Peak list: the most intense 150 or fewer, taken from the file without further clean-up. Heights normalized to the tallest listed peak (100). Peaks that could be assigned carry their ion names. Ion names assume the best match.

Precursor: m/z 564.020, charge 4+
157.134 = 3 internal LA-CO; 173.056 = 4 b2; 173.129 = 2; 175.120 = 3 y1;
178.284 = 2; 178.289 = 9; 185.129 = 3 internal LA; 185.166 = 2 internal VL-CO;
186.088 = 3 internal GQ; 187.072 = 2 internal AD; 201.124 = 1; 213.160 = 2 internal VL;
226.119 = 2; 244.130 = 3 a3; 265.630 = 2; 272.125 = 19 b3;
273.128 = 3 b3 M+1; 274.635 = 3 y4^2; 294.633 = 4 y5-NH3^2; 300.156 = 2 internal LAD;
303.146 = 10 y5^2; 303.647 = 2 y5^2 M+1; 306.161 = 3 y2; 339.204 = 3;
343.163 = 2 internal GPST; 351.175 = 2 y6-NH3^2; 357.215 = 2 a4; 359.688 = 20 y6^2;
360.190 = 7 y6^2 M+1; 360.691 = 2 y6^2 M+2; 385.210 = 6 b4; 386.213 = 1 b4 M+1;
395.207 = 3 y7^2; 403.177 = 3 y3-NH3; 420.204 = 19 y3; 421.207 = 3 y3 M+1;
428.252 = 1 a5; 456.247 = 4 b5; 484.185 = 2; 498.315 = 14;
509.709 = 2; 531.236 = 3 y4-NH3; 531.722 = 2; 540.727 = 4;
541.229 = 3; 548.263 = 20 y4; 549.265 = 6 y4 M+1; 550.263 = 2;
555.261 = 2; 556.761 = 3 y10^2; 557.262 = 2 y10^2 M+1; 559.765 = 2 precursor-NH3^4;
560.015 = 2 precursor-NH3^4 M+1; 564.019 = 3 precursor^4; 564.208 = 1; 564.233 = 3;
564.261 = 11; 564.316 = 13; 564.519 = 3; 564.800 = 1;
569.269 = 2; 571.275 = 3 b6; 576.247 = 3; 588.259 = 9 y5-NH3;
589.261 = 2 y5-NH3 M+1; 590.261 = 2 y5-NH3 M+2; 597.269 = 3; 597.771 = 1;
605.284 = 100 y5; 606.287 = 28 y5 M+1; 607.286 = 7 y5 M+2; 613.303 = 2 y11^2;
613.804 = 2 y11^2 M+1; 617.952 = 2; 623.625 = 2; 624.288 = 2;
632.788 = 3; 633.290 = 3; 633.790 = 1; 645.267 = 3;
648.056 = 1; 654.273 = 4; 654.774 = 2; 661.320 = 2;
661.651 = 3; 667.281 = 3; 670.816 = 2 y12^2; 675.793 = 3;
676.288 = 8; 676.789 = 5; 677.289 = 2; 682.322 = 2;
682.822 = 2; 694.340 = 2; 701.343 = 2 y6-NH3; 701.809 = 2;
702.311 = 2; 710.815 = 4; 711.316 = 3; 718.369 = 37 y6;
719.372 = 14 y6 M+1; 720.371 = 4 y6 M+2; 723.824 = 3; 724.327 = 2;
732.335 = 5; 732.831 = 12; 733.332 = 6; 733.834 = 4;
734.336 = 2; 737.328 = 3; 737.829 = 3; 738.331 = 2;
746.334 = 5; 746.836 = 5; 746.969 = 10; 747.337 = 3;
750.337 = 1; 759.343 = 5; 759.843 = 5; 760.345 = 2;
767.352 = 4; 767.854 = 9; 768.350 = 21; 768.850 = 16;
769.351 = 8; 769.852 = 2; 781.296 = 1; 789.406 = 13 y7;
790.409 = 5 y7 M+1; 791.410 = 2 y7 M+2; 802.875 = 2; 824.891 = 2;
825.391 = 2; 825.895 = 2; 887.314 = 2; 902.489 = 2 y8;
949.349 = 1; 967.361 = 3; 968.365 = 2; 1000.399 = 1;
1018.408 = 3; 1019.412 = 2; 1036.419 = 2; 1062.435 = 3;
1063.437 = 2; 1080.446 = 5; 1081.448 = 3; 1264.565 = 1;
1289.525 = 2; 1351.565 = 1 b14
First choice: GDVLADGPSTDLGELALGQNMR plus an aluminium ion in place of three protons (+23.958 Da), site not determined
Conf.: strong
Species: Escherichia coli

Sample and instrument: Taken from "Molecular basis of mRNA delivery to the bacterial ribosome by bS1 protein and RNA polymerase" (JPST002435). Organism of origin: Escherichia coli. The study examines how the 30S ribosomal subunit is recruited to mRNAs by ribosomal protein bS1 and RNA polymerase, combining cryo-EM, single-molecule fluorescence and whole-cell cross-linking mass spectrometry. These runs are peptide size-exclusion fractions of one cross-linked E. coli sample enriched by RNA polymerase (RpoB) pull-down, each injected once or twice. Experimental condition: fraction: peptide SEC fraction 8. Protease for the digest: trypsin. Acquisition details: instrument Orbitrap Fusion Lumos, fragmentation HCD.